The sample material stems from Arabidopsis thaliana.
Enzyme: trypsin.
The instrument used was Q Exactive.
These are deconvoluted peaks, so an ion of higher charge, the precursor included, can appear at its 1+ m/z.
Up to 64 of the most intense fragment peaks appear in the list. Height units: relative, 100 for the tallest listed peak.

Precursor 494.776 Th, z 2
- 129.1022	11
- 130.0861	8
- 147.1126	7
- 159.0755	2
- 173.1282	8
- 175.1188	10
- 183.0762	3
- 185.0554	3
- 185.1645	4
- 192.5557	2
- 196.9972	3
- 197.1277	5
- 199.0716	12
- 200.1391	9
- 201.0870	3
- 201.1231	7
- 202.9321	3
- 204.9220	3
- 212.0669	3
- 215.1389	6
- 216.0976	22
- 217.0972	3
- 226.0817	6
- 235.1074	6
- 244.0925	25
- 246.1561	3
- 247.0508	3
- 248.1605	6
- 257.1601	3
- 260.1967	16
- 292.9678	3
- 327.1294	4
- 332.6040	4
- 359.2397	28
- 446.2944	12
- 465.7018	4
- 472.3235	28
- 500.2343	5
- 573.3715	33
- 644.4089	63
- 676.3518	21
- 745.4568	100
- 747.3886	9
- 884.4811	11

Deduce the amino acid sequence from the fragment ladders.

The precursor is at m/z 494.776, its charge is 2+, and its neutral mass is 987.537 Da.

y series, read from the C-terminus, beginning at water plus a proton (19.018):
y1 175.1188: +156.1010 = R
y2 246.1561: +71.0373 = A
y3 359.2397: +113.0836 = L/I
y4 472.3235: +113.0838 = L/I
y5 573.3715: +101.0480 = T
y6 644.4089: +71.0374 = A
y7 745.4568: +101.0479 = T
Gap between the last y ion and the whole peptide (MH+): 243.09 = a gap (could be D + Q, or E + N, or G + W, in either order)

That gives [243.09 Da]TATLLAR; these steps do not settle the rest. I and L are not distinguished.

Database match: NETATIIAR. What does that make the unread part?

- NE: calculated 243.086, observed 243.09
Total: 987.535 Da calculated, 987.537 Da from the precursor.

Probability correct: 0.99
Fragment annotation:
* 175.12 = y1+
* 246.16 = y2+
* 359.24 = y3+
* 472.32 = y4+
* 573.37 = y5+
* 644.41 = y6+
* 745.46 = y7+
* 244.09 = b2+
* 226.08 = b2-H2O+
* 327.13 = b3-H2O+
* 216.10 = a2+
* 197.13 = int. TI-H2O
* 215.14 = int. TI